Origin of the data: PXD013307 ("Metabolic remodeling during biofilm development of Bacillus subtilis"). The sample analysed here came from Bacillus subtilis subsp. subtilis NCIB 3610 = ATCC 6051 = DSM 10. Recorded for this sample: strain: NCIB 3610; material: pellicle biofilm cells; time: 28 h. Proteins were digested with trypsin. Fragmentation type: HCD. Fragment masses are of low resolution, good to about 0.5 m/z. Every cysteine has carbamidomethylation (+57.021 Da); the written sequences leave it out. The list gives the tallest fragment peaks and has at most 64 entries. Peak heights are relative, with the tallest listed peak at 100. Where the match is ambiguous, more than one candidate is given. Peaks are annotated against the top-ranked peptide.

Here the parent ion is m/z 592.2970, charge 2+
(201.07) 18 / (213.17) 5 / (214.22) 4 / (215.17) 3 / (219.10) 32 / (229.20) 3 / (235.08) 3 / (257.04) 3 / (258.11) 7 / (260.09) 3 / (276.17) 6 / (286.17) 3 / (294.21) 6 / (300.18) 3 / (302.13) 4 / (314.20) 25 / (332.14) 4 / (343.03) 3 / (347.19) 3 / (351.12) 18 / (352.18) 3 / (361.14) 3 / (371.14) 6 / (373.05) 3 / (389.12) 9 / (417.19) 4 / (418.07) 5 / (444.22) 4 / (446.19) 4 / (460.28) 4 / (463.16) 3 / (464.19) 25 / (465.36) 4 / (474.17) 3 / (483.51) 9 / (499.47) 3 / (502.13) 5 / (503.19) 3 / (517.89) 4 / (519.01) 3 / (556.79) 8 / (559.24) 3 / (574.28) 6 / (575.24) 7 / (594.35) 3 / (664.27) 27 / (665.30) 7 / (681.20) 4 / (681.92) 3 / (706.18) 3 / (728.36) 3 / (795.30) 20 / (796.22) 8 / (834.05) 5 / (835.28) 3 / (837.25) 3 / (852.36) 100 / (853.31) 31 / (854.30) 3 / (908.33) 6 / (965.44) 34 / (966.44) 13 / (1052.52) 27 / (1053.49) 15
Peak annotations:
294.21	y2
351.12	y3
464.19	y4
664.27	y6
795.30	y7
852.36	y8
965.44	y9
483.51	y9++
1052.52	y10
219.10	b2
332.14	b3
389.12	b4
276.17	y2-H2O
446.19	y4-H2O
575.24	y5-H2O
201.07	b2-H2O
314.20	b3-H2O
371.14	b4-H2O
502.13	b5-H2O
361.14	a4
352.18	y3 iso1
465.36	y4 iso1
665.30	y6 iso1
796.22	y7 iso1
853.31	y8 iso1
966.44	y9 iso1
1053.49	y10 iso1
Best match: MSIGMAELGFK
Match probability: 99%
Elemental formula: C52H86N12O15S2
Calculated monoisotopic mass: 1182.5777 Da
Explained intensity: 77%
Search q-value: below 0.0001
Protein: Probable tRNA-dihydrouridine synthase 2 (dus2, O31546)
Location: 87-97
Taxon: Bacillus subtilis
Neutral mass: 1182.579 Da
Order not fixed by the main ion series: A6-E7, F10-K11